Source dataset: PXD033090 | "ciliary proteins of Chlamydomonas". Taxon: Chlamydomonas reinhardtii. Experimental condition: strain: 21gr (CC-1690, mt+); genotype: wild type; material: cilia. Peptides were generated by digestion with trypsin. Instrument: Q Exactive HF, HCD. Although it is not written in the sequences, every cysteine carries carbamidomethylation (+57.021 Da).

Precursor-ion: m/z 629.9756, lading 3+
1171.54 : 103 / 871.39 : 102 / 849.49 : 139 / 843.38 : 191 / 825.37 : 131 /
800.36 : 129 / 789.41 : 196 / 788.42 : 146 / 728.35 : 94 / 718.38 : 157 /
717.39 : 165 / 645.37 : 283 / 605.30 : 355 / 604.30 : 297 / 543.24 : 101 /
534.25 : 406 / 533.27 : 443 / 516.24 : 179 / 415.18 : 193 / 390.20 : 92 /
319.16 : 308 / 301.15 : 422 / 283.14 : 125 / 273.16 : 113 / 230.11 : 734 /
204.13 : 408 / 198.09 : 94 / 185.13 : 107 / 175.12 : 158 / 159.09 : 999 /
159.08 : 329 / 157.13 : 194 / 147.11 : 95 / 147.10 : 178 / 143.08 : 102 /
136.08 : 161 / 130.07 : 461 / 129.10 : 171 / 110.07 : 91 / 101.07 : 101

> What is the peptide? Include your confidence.
TGAAPTTDAGWAALAGSANGK
Match probability: 90%
Competing matches: none

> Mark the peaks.
159.09 -> imm. W, 230.11 -> b3, 533.27 -> y6, 301.15 -> b4, 204.13 -> y2, 159.08 -> b2, 604.30 -> y7, 157.13 -> int. AL-CO, 415.18 -> int. PTTD, 843.38 -> b10, 516.24 -> y6-NH3, 129.10 -> y1-H2O, 717.39 -> y8, 788.42 -> y9, 825.37 -> b10-H2O, 283.14 -> b4-H2O, 273.16 -> a4, 185.13 -> int. AL, 1171.54 -> b13, 143.08 -> int. AA, 543.24 -> int. PTTDAG, 147.11 -> y1

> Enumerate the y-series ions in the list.
y1, y2, y6, y7, y8 and y9.